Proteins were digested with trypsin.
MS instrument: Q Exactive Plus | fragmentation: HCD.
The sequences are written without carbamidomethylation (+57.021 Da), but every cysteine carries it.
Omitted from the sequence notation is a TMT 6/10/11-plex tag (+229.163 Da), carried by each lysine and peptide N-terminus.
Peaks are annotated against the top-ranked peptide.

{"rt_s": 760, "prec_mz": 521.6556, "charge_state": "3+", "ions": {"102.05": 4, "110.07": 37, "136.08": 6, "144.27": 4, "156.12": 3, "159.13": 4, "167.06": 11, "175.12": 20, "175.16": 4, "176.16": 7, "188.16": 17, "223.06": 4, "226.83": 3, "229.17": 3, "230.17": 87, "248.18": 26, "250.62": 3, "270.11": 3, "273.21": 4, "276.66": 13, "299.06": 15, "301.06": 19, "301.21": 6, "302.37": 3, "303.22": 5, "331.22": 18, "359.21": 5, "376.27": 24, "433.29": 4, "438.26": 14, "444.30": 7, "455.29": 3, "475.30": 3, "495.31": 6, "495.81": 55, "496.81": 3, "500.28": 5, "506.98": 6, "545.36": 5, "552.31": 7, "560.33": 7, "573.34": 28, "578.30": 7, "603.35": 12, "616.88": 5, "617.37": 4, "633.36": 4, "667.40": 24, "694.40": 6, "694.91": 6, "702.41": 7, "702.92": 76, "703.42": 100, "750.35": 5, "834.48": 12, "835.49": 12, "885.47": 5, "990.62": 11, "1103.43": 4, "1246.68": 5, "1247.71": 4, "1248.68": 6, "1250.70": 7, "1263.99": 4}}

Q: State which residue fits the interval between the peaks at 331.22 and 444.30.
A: Spacing 113.08 -> leucine or isoleucine (L/I), residue mass 113.08.

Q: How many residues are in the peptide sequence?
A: It contains 7 residues.

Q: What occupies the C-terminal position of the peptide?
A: Lysine, symbol K.

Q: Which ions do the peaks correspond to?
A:
- 102.05: immonium E
- 230.17: intact tag
- 303.22: a1
- 331.22: b1
- 376.27: y1
- 444.30: b2
- 495.81: y4++
- 545.36: a3
- 560.33: y5++
- 573.34: b3
- 616.88: y6++
- 990.62: y4

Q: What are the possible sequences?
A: TLEPCKK, 0.95

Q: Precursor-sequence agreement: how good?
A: The computed m/z is 521.6563; the error is therefore -1.3 ppm.